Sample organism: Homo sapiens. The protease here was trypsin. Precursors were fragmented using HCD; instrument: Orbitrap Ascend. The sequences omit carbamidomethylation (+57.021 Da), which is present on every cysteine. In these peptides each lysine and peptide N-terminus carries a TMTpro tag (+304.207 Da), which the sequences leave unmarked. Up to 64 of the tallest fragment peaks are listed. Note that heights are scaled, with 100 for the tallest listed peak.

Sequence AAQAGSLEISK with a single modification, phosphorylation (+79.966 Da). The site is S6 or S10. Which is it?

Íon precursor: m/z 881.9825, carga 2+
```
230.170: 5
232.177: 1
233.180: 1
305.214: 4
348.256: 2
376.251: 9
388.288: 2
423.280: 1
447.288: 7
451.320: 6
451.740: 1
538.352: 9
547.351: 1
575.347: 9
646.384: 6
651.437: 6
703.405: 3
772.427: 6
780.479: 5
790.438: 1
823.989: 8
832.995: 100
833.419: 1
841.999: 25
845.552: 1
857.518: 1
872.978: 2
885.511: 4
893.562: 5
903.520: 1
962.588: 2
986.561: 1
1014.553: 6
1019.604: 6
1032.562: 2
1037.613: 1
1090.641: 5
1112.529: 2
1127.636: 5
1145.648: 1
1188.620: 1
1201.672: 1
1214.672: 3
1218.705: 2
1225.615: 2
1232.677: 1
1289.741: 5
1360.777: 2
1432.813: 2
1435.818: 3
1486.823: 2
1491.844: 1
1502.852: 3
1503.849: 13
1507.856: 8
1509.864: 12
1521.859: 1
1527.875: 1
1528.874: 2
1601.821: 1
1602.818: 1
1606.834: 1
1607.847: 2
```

Compatible with y2 at 538.352, y3 at 651.437 and y5 at 893.562: S6. Not compatible: S10. The modification is located at S6, i.e. AAQAGS[Phospho]LEISK.

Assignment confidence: 0.99
Fragment annotation: [(451.320, "y1"), (538.352, "y2"), (651.437, "y3"), (780.479, "y4"), (893.562, "y5"), (1188.620, "y8"), (376.251, "b1"), (447.288, "b2"), (575.347, "b3"), (646.384, "b4"), (703.405, "b5"), (1112.529, "b8"), (1225.615, "b9"), (962.588, "y6-98"), (1019.604, "y7-98"), (1090.641, "y8-98"), (1218.705, "y9-98"), (1289.741, "y10-98"), (772.427, "b6-98"), (885.511, "b7-98"), (1014.553, "b8-98"), (1127.636, "b9-98"), (1214.672, "b10-98"), (348.256, "a1"), (547.351, "a3"), (832.995, "p-98(2+)"), (872.978, "p-18(2+)"), (305.214, "whole tag")]